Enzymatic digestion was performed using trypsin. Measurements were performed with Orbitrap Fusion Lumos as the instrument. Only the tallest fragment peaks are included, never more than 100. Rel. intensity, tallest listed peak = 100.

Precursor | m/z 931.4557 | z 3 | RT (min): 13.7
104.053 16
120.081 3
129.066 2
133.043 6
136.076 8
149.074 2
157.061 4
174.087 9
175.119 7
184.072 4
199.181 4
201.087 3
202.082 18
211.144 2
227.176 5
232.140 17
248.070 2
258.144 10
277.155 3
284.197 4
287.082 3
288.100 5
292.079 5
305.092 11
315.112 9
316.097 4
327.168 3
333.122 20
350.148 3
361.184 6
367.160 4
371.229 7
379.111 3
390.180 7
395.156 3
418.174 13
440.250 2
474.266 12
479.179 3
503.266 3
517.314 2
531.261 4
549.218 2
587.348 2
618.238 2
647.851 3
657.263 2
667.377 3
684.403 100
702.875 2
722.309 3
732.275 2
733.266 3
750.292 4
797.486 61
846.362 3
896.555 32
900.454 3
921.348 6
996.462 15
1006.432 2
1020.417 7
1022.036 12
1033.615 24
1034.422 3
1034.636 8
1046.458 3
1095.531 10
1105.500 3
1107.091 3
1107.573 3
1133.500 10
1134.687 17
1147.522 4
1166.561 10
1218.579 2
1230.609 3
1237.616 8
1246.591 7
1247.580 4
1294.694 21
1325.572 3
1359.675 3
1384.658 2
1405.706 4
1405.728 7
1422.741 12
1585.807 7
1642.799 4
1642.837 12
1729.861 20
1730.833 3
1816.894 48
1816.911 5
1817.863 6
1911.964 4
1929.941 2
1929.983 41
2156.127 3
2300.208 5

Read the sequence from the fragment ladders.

The precursor ion at m/z 931.4557 carries charge 3+, so its neutral mass is 2791.345 Da.

Start at 19.018 (water plus a proton) and follow the y series from the C-terminus:
y1 175.119: +156.101 = R
y2 232.140: +57.021 = G
y3 361.184: +129.044 = E
y4 474.266: +113.082 = L/I
y5 587.348: +113.082 = L/I
y6 684.403: +97.055 = P
y7 797.486: +113.083 = L/I
y8 896.555: +99.069 = V
y9 1033.615: +137.060 = H
y11 1294.694: +261.079 = maybe C(+57.02) + T, or M(+15.99) + N; order not shown
y12 1422.741: +128.047 = Q
y13 1585.807: +163.066 = Y
y14 1642.837: +57.030 = G
y15 1729.861: +87.024 = S
y16 1816.894: +87.033 = S
y17 1929.983: +113.089 = L/I
y 2300.208: +370.225 = a stretch that the mass alone does not identify
From the final y ion to the full peptide (MH+): 492.14 = a stretch that the mass alone does not identify

b series | from N-terminus | start H+ (1.007):
b2 202.082: +201.075 = maybe N + S; order not shown
b3 333.122: +131.040 = M
b 750.292: +417.170 = a stretch that the mass alone does not identify

The complement of y 2300.208 lies 160.03 from b 333.122: C(+57.02)
The complement of y 2300.208 lies 257.14 from b 750.292: maybe E + K, or R + T; order not shown
The complement of y 1929.983 lies 113.08 from b 750.292: L/I

Putting the steps together: <gap 201.075>MC[Carbamidomethyl]<gap 257.14>LLSSGYQ<gap 261.079>HVLPLLEGR. This is not a full sequence. L stands for leucine or isoleucine, which have the same mass.

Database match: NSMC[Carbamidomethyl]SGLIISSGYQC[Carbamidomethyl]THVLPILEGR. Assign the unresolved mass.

Gap 201.075 -> NS (201.075)
Gap 257.14 -> SGL (257.138)
Gap 261.079 -> C[Carbamidomethyl]T (261.078)
The peptide's calculated mass is 2791.346 Da.

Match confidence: secure, 99%
Annotated peaks: 104.053: immonium M; 133.043: immonium C(cam); 136.076: immonium Y; 174.087: a2; 175.119: y1; 184.072: b2-18; 199.181: int LI-28; 202.082: b2; 211.144: int LP; 227.176: int LI; 232.140: y2; 248.070: int C[Carbamidomethyl]S; 258.144: int SGL; 284.197: int GLI; 287.082: int C[Carbamidomethyl]SG-18; 292.079: int MC[Carbamidomethyl]; 305.092: int C[Carbamidomethyl]SG; 315.112: b3-18; 316.097: b3-17; 333.122: b3; 361.184: y3; 371.229: int SGLI; 379.111: int SMC[Carbamidomethyl]; 395.156: int SSGY; 418.174: int C[Carbamidomethyl]SGL; 474.266: y4; 517.314: y9^2; 587.348: y5; 647.851: y11^2; 667.377: y6-17; 684.403: y6; 702.875: y12-18^2; 732.275: b7-18; 733.266: b7-17; 750.292: b7; 797.486: y7; 896.555: y8; 1022.036: y18^2; 1033.615: y9; 1046.458: b10-17; 1107.091: y20^2; 1133.500: b11-17; 1230.609: y22^2; 1294.694: y11; 1405.728: y12-17; 1422.741: y12; 1585.807: y13; 1642.837: y14; 1729.861: y15; 1816.894: y16; 1911.964: y17-18; 1929.983: y17; 2156.127: y19; 2300.208: y21